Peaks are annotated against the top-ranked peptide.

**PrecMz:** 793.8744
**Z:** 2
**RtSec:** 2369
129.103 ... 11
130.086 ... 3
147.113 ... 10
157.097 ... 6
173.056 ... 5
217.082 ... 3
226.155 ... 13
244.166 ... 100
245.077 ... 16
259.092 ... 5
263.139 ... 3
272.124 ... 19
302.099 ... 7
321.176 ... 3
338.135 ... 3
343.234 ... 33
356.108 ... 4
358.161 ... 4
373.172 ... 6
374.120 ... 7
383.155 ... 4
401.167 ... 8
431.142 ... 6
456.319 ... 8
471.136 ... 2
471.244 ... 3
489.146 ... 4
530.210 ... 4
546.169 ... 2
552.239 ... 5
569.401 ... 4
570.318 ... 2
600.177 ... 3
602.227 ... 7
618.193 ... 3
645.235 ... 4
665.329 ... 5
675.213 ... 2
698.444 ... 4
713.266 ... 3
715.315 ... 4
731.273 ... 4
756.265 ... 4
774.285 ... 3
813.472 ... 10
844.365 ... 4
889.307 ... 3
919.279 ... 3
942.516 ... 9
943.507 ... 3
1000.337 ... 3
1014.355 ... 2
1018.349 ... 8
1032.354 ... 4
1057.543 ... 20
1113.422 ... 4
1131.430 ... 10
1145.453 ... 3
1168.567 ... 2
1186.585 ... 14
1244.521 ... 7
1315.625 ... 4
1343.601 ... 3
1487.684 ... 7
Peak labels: 244.166 is y2 | 343.234 is y3 | 1057.543 is y9 | 272.124 is b3 | 245.077 is int(DE) | 1186.585 is y10 | 226.155 is y2-H2O | 129.103 is a2 | 147.113 is y1 | 1131.430 is b10 | 813.472 is y7 | 942.516 is y8 | 1018.349 is b9 | 401.167 is b4 | 456.319 is y4 | 1244.521 is b11 | 374.120 is int(DEE) | 302.099 is int(GDE) | 1487.684 is y13 | 157.097 is b2 | 373.172 is a4 | 431.142 is int(GDEE) | 173.056 is int(GD) | 259.092 is int(EE) | 645.235 is b6 | 569.401 is y5 | 1113.422 is b10-H2O | 489.146 is int(DEED) | 698.444 is y6 | 356.108 is int(DEE-H2O) | 530.210 is b5 | 1315.625 is y11 | 756.265 is b7-H2O | 358.161 is int(DEI) | 383.155 is b4-H2O | 217.082 is int(DE-CO) | 774.285 is b7 | 1000.337 is b9-H2O | 889.307 is b8 | 471.244 is int(DEII) | 130.086 is y1-NH3 | 1168.567 is y10-H2O
Interpretation: VGDEEDEDEIIVPK (almost certain)
Modifications: none; Chemical formula: C67H107N15O29; Calculated monoisotopic mass: 1585.7359 Da; Error: -1.0 ppm; Share of listed intensity explained: 85%; Bonds covered: 13 of 13; From protein: CD2 antigen cytoplasmic tail-binding protein 2 (CD2BP2, O95400); Position in protein: 11-24; Taxon: Homo sapiens; Residues the ladder does not order: none

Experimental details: Organism: Homo sapiens. Fragmentation technique: HCD.